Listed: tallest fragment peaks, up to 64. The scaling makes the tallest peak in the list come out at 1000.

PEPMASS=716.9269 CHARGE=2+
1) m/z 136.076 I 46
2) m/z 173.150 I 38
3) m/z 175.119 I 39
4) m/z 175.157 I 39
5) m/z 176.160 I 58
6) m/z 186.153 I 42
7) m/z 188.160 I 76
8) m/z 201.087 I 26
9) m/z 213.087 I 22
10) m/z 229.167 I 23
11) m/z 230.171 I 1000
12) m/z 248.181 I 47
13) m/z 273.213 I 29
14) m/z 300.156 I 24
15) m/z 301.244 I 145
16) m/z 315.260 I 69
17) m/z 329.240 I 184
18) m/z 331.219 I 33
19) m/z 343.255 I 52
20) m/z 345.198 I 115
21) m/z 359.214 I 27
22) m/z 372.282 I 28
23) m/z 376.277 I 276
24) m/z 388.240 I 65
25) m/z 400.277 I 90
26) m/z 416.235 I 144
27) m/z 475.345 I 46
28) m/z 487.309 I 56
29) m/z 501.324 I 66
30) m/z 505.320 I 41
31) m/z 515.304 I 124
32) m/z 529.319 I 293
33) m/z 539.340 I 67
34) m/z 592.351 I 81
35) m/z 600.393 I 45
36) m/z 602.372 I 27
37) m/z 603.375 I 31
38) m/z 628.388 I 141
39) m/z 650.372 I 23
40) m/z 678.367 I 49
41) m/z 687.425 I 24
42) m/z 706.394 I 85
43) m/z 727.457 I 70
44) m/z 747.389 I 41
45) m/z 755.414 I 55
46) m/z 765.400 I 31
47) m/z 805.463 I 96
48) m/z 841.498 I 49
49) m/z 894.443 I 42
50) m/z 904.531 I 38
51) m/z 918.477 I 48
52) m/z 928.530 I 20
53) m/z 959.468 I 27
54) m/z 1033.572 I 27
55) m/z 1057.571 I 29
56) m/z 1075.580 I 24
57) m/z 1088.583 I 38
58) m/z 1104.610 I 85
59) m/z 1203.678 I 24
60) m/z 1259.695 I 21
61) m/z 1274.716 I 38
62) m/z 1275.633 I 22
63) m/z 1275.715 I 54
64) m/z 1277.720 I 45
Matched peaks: 376.277 y1 +K[+229.1629]; 505.320 y2 +E; 592.351 y3 +S; 706.394 y4 +N; 805.463 y5 +V; 904.531 y6 +V; 1033.572 y7 +E; 1104.610 y8 +A; 329.240 b1 +[+229.1629]-V; 400.277 b2 +A; 529.319 b3 +E; 628.388 b4 +V; 727.457 b5 +V; 841.498 b6 +N; 928.530 b7 +S; 1057.571 b8 +E; 487.309 y2-H2O; 301.244 a1; 372.282 a2; 501.324 a3; 600.393 a4; 300.156 internal AEV; 230.171 tag ion
Sequence: [+229.1629]-VAEVVNSEK[+229.1629]
Confidence: 99%
Lower-ranked matches: nothing close
Modified residues: a TMT 6/10/11-plex tag on the N-terminus and a TMT 6/10/11-plex tag on K9 | Explained intensity: 61% | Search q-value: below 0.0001 | From protein: Dedicator of cytokinesis protein 10 (Dock10, Q8BZN6) | Location: 1863-1871 | Precursor neutral mass: 1431.839 Da | Order taken from the database: none

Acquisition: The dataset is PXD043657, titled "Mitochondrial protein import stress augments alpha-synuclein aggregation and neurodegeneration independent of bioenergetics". The sample was prepared from Mus musculus. Sample details: material: spinal cord, Triton X-100 insoluble fraction; extract: 0.5% Triton X-100 insoluble fraction. Enzyme: trypsin. The measurements were made on Orbitrap Fusion Lumos.